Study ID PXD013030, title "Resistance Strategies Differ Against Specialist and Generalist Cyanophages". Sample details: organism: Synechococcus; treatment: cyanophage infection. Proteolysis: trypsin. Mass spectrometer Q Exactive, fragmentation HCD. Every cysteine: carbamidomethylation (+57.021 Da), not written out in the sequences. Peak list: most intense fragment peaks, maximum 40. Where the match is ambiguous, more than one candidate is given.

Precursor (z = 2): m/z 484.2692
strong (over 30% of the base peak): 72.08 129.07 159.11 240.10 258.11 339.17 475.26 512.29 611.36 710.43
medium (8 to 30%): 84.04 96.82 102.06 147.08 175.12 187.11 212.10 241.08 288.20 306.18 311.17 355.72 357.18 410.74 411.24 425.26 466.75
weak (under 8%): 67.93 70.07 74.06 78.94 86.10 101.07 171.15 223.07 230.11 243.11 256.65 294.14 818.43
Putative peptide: EQVVSHLR
ID confidence: secure
Chemical formula: C41H70N14O13
Mass error: -0.9 ppm
Order taken from the database: E1-Q2
Peak labels:
ion	m/z
imm(V)	72.08
imm(E-H2O)	84.04
imm(L/I)	86.10
imm(Q)	101.07
a1+	102.06
internal-VS-CO	159.11
y1+	175.12
internal-VS	187.11
a2+	230.11
b2-H2O+	240.10
b2-NH3+	241.08
y4++	256.65
b2+	258.11
y2+	288.20
y5++	306.18
b3-H2O+	339.17
y6++	355.72
b3+	357.18
y7-H2O++	410.74
y7-NH3++	411.24
y3+	425.26
prec-H2O++	475.26
y4+	512.29
y5+	611.36
y6+	710.43